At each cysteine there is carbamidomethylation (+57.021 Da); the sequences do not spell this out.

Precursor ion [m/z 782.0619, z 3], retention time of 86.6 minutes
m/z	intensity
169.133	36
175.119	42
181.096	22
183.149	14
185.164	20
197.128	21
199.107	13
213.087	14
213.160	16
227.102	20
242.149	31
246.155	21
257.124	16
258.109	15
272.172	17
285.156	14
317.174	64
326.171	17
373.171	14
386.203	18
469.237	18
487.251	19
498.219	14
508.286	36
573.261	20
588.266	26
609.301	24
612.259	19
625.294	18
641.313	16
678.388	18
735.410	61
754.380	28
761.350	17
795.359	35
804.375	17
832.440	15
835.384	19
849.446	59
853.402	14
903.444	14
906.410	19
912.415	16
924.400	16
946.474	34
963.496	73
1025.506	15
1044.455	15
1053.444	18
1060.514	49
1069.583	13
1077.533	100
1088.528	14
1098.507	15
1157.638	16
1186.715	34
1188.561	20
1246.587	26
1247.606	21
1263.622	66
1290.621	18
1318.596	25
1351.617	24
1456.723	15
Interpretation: IQQETGVDPLWNNNGGIYVAR
Confidence: high, 99%
Other contenders: none in contention
Mods: none
Precursor error: +1.3 ppm
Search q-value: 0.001
Neutral mass: 2343.164 Da
Explained peaks: 175.119 = y1, 213.087 = int(DP), 242.149 = b2, 246.155 = y2, 257.124 = int(QQ), 258.109 = int(QE), 326.171 = int(DPL), 373.171 = int(TGVD), 508.286 = y4, 678.388 = y6, 735.410 = y7, 832.440 = y8-NH3, 849.446 = y8, 853.402 = b8-H2O, 946.474 = y9-NH3, 963.496 = y9, 1060.514 = y10-NH3, 1077.533 = y10, 1246.587 = y11-NH3, 1263.622 = y11, 1456.723 = y13-NH3
Probable second peptide in the scan: AFVHWYVGEGM[+15.9949]EEGEFSEAR/3 at m/z 782.68, with 609.301 = y5, 641.313 = b5, 795.359 = y7, 804.375 = b6, 903.444 = b7, 924.400 = y8, 1053.444 = y9

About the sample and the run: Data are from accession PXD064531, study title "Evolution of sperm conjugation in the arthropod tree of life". Experimental condition: organism: Cuerna striata; material: spermatostyles (pooled from several males); extract: SDS-PAGE gel slice, in-gel tryptic digest; fraction: gel slice 2. Digestion was done with trypsin. Source instrument: Orbitrap Fusion Lumos.